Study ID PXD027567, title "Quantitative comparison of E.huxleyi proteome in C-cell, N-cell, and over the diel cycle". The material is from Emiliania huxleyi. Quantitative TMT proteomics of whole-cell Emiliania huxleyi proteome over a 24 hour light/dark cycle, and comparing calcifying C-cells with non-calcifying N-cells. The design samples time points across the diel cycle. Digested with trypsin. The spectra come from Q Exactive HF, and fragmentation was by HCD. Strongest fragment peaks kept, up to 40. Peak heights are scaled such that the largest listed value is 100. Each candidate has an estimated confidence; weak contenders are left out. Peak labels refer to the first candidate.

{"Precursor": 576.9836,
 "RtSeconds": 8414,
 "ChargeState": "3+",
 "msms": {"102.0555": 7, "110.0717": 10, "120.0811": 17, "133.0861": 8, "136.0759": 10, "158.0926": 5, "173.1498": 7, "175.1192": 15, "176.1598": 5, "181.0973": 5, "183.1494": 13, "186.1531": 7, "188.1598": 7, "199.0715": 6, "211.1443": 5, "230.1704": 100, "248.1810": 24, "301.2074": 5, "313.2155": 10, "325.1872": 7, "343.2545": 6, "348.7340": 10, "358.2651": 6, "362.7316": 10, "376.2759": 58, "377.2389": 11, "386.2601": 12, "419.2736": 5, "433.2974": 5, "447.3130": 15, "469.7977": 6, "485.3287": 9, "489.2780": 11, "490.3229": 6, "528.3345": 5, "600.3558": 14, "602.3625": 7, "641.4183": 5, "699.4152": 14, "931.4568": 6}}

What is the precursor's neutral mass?
Mass (neutral) 1727.929 Da, computed as (m/z − 1.00728) × 3.

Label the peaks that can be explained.
ion	m/z
y1 +R	175.1192
y4 +NIS	489.2780
y5 +L	602.3625
y6 +P	699.4152
b2 +(+229.16)-GV	386.2601
b3 +V	485.3287
b4 +D	600.3558
b7 +SED	931.4568
y1-NH3	158.0926
a2	358.2651
imm E	102.0555
tag ion	230.1704

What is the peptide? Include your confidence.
{"(+229.16)-GVVDSEDVPLNISR": "confident, 99%"}